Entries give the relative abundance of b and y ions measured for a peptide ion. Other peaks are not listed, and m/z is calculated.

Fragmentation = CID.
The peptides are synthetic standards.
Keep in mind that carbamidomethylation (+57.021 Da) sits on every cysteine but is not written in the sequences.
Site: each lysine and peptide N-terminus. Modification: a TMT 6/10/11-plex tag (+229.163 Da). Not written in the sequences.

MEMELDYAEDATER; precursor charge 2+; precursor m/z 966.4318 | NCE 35
361.2107 8 b1
476.2463 50 y4
490.2533 28 b2
535.2253 4 y9²⁺
591.2733 18 y5
621.2938 12 b3
720.3159 6 y6
750.3364 36 b4
786.3301 4 y13²⁺
791.3530 16 y7
863.4204 22 b5
954.4163 98 y8
978.4474 100 b6
1069.4432 18 y9
1141.5107 22 b7
1182.5273 28 y10
1212.5479 18 b8
1311.5699 14 y11
1341.5905 26 b9
1442.6104 26 y12
1456.6173 64 b10
1527.6544 8 b11
1571.6530 12 y13
1628.7021 4 b12
1757.7448 12 b13

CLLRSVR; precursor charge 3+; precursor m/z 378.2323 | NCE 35
175.1190 43 y1
181.1133 1 y3²⁺
259.1639 4 y4²⁺
274.1874 11 y2
315.7059 9 y5²⁺
361.2194 66 y3
386.7387 53 b4²⁺
390.2009 61 b1
430.2547 63 b5²⁺
479.7889 79 b6²⁺
503.2849 100 b2
517.3205 5 y4
616.3690 16 b3

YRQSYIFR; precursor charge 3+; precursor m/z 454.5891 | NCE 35
175.1190 21 y1
275.1710 51 b2²⁺
299.6710 1 y4²⁺
322.1874 32 y2
339.2003 14 b3²⁺
343.1870 4 y5²⁺
382.7163 8 b4²⁺
393.2336 8 b1
407.2163 2 y6²⁺
435.2714 61 y3
464.2479 25 b5²⁺
485.2669 6 y7²⁺
520.7900 66 b6²⁺
549.3347 11 b2
594.3242 100 b7²⁺
598.3348 24 y4
685.3668 22 y5
764.4252 1 b4
813.4254 11 y6
927.4886 5 b5
1040.5726 5 b6

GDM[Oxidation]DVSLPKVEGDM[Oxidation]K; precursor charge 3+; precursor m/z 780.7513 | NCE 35
402.2186 17 b2
523.3112 33 y2
664.2809 33 b4
689.3942 33 y8²⁺
709.3917 17 b9²⁺
745.9363 17 y9²⁺
823.4472 33 b11²⁺
838.9865 67 y11²⁺
909.4714 100 b13²⁺
1060.5182 33 b8